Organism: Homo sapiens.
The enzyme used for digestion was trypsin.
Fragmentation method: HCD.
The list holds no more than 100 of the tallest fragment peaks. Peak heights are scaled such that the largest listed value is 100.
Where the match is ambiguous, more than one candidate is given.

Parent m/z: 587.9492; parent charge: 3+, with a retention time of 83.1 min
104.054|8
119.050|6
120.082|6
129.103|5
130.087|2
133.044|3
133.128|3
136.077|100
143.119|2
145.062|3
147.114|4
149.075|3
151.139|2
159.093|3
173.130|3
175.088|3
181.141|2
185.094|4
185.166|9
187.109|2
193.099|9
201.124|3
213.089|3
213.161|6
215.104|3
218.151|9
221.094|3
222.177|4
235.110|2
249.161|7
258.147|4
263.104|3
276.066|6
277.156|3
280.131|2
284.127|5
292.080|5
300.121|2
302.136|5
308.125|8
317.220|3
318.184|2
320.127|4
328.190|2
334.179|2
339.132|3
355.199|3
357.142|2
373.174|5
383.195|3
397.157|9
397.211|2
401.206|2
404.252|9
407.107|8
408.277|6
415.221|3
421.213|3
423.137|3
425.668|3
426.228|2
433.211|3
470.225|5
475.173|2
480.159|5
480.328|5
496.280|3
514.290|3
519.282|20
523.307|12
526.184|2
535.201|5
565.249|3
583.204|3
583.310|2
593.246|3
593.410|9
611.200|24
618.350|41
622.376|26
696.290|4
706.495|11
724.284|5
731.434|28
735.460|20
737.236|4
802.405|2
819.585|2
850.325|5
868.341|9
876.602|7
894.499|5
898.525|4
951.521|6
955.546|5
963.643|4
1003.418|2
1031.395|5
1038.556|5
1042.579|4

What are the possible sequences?
MC(+57.02)DFGISGYLVDSVAK (high)

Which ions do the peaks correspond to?
104.054: imm M
120.082: imm F
129.103: y1-H2O
130.087: y1-NH3
133.044: imm C(cam)
136.077: imm Y
145.062: int(SG)
147.114: y1
185.166: int(LV-CO)
187.109: int(SV)
193.099: int(GY-CO)
201.124: y2-NH3
213.161: int(LV)
215.104: int(VD)
218.151: y2
221.094: int(GY)
235.110: int(DF-CO)
249.161: int(YL-CO)
258.147: int(GIS)
263.104: int(DF)
276.066: int(C(+57.02)D)
277.156: int(YL)
284.127: int(VDS-H2O)
292.080: b2
302.136: int(VDS)
308.125: int(SGY)
317.220: y3
318.184: int(FGI)
320.127: int(DFG)
328.190: int(LVD)
334.179: int(GYL)
373.174: int(DSVA)
401.206: int(VDSV)
404.252: y4
407.107: b3
415.221: int(LVDS)
421.213: int(ISGY)
423.137: int(C(+57.02)DF)
433.211: int(DFGI)
480.159: int(C(+57.02)DFG)
519.282: y5
583.204: a5
611.200: b5
618.350: y6
696.290: a6
724.284: b6
731.434: y7
850.325: b8-H2O
868.341: b8
894.499: y8
951.521: y9
1031.395: b9
1038.556: y10

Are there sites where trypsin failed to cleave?
No missed sites.

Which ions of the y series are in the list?
y1, y2, y3, y4, y5, y6, y7, y8, y9 and y10.

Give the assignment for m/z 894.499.
Peak m/z 894.499 -> y8: the last 8 residues (YLVDSVAK), charge 1+.